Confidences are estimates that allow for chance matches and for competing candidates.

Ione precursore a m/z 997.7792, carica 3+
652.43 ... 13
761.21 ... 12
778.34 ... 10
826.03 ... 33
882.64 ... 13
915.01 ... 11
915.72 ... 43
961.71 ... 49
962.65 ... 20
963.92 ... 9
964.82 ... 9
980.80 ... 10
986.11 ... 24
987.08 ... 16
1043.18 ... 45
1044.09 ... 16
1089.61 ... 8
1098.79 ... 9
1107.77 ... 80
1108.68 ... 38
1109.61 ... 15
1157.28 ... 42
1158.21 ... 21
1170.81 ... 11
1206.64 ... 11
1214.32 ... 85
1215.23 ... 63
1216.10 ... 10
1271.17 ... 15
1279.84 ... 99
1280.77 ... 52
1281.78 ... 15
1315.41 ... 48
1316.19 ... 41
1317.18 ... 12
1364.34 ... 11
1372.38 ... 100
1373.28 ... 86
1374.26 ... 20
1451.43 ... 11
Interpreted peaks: y5 (652.43), y14 2+ (826.03), y15 2+ +L (882.64), y17 2+ +GT (961.71), y18 2+ +Y (1043.18), y19 2+ +E (1107.77), y20 2+ +V (1157.28), y21 2+ +N (1214.32), y22 2+ +M (1279.84), y23 2+ +A (1315.41), y24 2+ +N (1372.38), b7 (778.34), b17 2+ (963.92), b21 2+ (1170.81)
Possible sequences:
#1 TFNAMNVEYGTLGNHEFDEGLAEYNR: 90%
Modified residues: none | Intensity explained: 52% | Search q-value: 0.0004 | Neutral mass: 2990.316 Da

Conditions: Species listed for the study: Streptococcus agalactiae FSL S3-026 and Streptococcus dysgalactiae subsp. equisimilis SK1249. Cleavage enzyme: trypsin. Fragment m/z values are accurate only to about 0.5.